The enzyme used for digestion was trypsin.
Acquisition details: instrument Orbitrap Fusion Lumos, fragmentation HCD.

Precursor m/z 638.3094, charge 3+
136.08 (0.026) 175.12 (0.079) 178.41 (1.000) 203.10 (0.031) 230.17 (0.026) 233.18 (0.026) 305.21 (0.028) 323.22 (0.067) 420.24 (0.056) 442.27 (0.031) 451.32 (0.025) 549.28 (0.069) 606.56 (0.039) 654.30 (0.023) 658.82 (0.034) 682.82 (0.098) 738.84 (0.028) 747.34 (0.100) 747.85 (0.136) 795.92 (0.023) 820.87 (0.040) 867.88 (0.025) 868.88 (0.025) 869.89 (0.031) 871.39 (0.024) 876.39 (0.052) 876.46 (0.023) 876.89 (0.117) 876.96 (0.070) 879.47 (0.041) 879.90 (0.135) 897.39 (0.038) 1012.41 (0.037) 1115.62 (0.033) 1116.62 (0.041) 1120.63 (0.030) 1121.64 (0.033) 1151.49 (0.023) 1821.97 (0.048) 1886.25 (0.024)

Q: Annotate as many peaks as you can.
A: y1 +R (175.12), y5 (654.30), y7 +EN (897.39), y8 +D (1012.41), y11^2+ +PVR (682.82), y12^2+ +E (747.34), b1 +(+304.21)-D (420.24), b2 +E (549.28), b9^2+ (658.82), y9-NH3 (1151.49), immonium Y (136.08), cleaved tag (305.21), y12^2+ M+1 (747.85)

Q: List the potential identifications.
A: (+304.21)-DEPVRDENGYC(+57.02)VR (very high)

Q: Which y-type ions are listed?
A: y1, y5, y7, y8, y11 and y12.

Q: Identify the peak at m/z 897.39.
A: m/z 897.39 corresponds to y7, i.e. the last 7 residues (ENGYCVR), charge 1+.